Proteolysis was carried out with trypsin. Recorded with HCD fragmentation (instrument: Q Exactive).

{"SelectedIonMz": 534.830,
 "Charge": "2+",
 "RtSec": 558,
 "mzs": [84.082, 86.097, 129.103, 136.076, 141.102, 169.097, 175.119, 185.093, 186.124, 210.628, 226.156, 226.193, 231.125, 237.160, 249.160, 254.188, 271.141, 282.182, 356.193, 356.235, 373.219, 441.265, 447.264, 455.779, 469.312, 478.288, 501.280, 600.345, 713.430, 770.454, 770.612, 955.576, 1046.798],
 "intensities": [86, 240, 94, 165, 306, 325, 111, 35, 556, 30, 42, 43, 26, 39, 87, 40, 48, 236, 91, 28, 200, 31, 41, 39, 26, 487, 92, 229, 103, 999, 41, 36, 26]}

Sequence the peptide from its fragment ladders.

The precursor ion (m/z 534.830, charge 2+) has a neutral mass of 1067.645 Da.

The y series goes from the C-terminus, and its starting value is water plus a proton (19.018):
y1 175.119: +156.101 = R
y3 373.219: +198.100 = a gap consistent with P + T
y4 501.280: +128.061 = Q
y5 600.345: +99.065 = V
y6 713.430: +113.085 = L/I
y7 770.454: +57.024 = G
y8 955.576: +185.122 = K(+57.02)
From the final y ion to the whole peptide (MH+): 113.08 = L/I

b series, read from the N-terminus, beginning at a proton (1.007):
b? 356.235: +355.228 = a gap, not read here
b? 469.312: +113.077 = L/I

Partial sequence: LK(cam)GLVQ<198.100>R. Each L may be isoleucine.

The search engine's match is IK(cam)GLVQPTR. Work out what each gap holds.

Gap 198.100 -> PT (198.100)
The peptide's calculated mass is 1067.645 Da.

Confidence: 0.90
Fragment ions:
ion	m/z
L/I immonium	86.097
y1+	175.119
b4-H2O++	226.156
b2-NH3+	282.182
y3-NH3+	356.193
b3+	356.235
y3+	373.219
b4+	469.312
y8++	478.288
y4+	501.280
y5+	600.345
y6+	713.430
y7+	770.454
y8+	955.576